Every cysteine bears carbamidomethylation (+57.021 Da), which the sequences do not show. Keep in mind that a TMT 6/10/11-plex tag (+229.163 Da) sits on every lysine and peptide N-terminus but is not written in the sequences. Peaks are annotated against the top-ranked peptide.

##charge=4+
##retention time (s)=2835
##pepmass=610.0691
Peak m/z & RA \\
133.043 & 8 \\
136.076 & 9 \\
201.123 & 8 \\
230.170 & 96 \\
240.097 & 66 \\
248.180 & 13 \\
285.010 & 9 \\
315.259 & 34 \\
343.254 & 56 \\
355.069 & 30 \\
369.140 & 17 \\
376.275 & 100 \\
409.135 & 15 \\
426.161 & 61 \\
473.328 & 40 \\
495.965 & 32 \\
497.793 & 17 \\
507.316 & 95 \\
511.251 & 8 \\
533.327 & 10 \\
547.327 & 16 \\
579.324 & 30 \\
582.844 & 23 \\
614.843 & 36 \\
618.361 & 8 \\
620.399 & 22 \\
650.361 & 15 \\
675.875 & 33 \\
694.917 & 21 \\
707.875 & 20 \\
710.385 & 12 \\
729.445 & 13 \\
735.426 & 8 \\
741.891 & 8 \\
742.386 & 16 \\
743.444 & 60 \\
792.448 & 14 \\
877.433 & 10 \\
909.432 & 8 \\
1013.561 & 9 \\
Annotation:
* 376.275 = y(1)
* 230.170 = cleaved tag
* 507.316 = y(2)
* 614.843 = b(6)++
* 579.324 = b(5)++
* 620.399 = y(3)
* 707.875 = b(8)++
* 497.793 = b(4)++
* 650.361 = b(7)++
* 792.448 = y(5)
* 136.076 = imm(Y)
* 909.432 = b(12)++
* 133.043 = imm(C(cam))
* 735.426 = y(4)
Best candidate: M(ox)KPYYAADCAGDLMK - 0.98
PTMs: oxidation on M1 | Molecular formula: C99[13C]12H176N21[15N]3O30S3 | Calculated mass: 2436.2460 Da | Error: +0.5 ppm | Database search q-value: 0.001 | Observed mass: 2436.247 Da | Order taken from the database: M1-Y4, C9-A10

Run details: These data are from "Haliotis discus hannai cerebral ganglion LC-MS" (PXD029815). The sample derives from Haliotis discus hannai. Experimental condition: run type: fraction series; material: cerebral ganglion; time of day: 00:00 (group D) and 12:00 (group L) mixed in TMT set. Digested with trypsin. MS2 spectra: HCD, acquired on LTQ FT.